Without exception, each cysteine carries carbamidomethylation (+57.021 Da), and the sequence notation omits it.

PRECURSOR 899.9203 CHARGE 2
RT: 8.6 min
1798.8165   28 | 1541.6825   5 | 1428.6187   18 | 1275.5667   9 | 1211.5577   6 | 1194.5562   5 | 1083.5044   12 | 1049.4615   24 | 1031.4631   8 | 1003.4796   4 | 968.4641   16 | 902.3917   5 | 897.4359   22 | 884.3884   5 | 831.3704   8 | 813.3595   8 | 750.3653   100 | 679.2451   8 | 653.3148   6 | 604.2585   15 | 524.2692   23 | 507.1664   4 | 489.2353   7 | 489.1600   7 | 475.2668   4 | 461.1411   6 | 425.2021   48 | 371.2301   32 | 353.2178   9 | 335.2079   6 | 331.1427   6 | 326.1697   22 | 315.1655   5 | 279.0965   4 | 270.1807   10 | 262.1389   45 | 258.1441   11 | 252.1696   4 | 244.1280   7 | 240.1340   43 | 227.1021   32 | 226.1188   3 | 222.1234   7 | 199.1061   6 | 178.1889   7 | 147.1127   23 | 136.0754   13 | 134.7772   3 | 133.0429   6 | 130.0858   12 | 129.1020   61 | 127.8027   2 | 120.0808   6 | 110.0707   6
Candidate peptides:
1) EKLGCQDAFPEVYDK [99%]
Monoisotopic mass: 1797.8244 Da
Precursor error: +0.9 ppm
Cleavages seen: 12 of 14
Neutral mass: 1797.826 Da
Order not fixed by the main ion series: E1-K2, G4-C5
Fragment assignments: 120.0808 [imm. F], 129.1020 [y1-H2O], 130.0858 [y1-NH3], 133.0429 [imm. C(cam)], 136.0754 [imm. Y], 147.1127 [y1], 199.1061 [internal PE-CO], 227.1021 [internal PE], 240.1340 [b2-H2O], 244.1280 [y2-H2O], 258.1441 [b2], 262.1389 [y2], 279.0965 [internal YD], 326.1697 [internal PEV], 331.1427 [internal LGC], 353.2178 [b3-H2O], 371.2301 [b3], 425.2021 [y3], 461.1411 [internal GCQD], 489.2353 [internal PEVY], 524.2692 [y4], 604.2585 [internal PEVYD], 653.3148 [y5], 750.3653 [y6], 813.3595 [b7-H2O], 831.3704 [b7], 884.3884 [b8-H2O], 897.4359 [y7], 902.3917 [b8], 968.4641 [y8], 1031.4631 [b9-H2O], 1049.4615 [b9], 1083.5044 [y9], 1211.5577 [y10], 1275.5667 [b11], 1428.6187 [y12], 1541.6825 [y13]

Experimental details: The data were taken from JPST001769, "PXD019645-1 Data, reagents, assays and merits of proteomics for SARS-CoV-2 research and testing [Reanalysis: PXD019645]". enzyme=trypsin. The instrument used was Orbitrap Fusion Lumos.